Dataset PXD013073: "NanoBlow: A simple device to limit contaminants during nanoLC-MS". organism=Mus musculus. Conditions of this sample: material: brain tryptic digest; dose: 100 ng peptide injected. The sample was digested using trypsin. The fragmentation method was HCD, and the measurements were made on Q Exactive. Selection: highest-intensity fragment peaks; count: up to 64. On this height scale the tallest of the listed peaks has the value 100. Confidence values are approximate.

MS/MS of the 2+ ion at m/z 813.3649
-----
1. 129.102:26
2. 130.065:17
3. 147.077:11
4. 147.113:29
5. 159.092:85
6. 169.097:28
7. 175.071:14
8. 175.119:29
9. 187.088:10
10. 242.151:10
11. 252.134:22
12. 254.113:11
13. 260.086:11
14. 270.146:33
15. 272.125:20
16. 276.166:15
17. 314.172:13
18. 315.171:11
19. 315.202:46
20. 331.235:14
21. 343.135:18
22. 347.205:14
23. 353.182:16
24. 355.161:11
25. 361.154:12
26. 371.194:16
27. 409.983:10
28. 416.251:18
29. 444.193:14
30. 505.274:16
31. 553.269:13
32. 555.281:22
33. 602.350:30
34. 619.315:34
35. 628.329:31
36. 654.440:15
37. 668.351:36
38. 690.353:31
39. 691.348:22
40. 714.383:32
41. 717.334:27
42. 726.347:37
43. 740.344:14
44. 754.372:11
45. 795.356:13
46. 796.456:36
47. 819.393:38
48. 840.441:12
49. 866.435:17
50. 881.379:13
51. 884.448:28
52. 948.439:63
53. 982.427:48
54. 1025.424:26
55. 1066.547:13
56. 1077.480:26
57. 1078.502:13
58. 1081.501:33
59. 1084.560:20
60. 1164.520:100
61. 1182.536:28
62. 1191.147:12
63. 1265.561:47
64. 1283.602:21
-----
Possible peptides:
* SSWTSEEEANSAATR - high
Modifications: none
Monoisotopic mass: 1624.6965 Da
Mass error: +11.5 ppm
Share of listed intensity explained: 36%
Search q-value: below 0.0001
Source protein: Huntingtin (Htt, P42859)
Residues: 1087-1101
Neutral mass: 1624.715 Da
Interpreted peaks: [(175.12, "y1 +R"), (276.17, "y2 +T"), (347.21, "y3 +A"), (505.27, "y5 +SA"), (619.32, "y6 +N"), (690.35, "y7 +A"), (819.39, "y8 +E"), (948.44, "y9 +E"), (1077.48, "y10 +E"), (1164.52, "y11 +S"), (1265.56, "y12 +T"), (175.07, "b2 +SS"), (361.15, "b3 +W"), (343.14, "b3-H2O"), (444.19, "b4-H2O"), (147.08, "a2"), (159.09, "immonium W")]